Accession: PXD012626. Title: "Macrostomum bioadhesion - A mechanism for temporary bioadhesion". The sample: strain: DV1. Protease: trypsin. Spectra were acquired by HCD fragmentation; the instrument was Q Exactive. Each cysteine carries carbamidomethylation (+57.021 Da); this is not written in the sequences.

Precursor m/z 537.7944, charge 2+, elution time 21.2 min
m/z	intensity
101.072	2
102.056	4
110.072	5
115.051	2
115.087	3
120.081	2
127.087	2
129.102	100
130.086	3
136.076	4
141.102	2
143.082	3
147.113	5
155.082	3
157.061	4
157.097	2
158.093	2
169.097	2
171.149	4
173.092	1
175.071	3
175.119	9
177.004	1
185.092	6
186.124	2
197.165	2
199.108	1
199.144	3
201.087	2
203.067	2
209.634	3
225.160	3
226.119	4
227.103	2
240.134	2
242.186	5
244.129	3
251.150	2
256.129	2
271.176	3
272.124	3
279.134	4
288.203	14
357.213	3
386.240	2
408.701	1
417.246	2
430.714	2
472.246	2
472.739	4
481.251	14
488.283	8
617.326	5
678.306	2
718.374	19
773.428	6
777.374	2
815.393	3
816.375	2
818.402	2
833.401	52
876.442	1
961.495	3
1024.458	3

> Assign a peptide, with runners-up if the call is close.
LKDTEAELR
Posterior probability: 99%
Lower-ranked matches: none in contention

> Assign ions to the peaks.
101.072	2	n/a
102.056	4	imm E
110.072	5	n/a
115.051	2	n/a
115.087	3	n/a
120.081	2	n/a
127.087	2	n/a
129.102	100	n/a
130.086	3	n/a
136.076	4	n/a
141.102	2	n/a
143.082	3	n/a
147.113	5	n/a
155.082	3	n/a
157.061	4	n/a
157.097	2	n/a
158.093	2	y1-NH3
169.097	2	n/a
171.149	4	n/a
173.092	1	internal-EA-CO
175.071	3	n/a
175.119	9	y1
177.004	1	n/a
185.092	6	n/a
186.124	2	n/a
197.165	2	n/a
199.108	1	n/a
199.144	3	n/a
201.087	2	internal-EA
203.067	2	n/a
209.634	3	n/a
225.160	3	b2-NH3
226.119	4	n/a
227.103	2	n/a
240.134	2	n/a
242.186	5	b2
244.129	3	internal-KD
251.150	2	n/a
256.129	2	n/a
271.176	3	y2-NH3
272.124	3	n/a
279.134	4	n/a
288.203	14	y2
357.213	3	b3
386.240	2	n/a
408.701	1	n/a
417.246	2	y3
430.714	2	n/a
472.246	2	y8-H2O^2
472.739	4	y8-NH3^2
481.251	14	y8^2
488.283	8	y4
617.326	5	y5
678.306	2	n/a
718.374	19	y6
773.428	6	n/a
777.374	2	n/a
815.393	3	y7-H2O
816.375	2	y7-NH3
818.402	2	n/a
833.401	52	y7
876.442	1	n/a
961.495	3	y8
1024.458	3	n/a

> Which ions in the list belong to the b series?
b2 and b3.

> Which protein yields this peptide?
Endoplasmic reticulum transmembrane protein (BOX15_Mlig023493g1, A0A267E7D0), residues 186 to 194.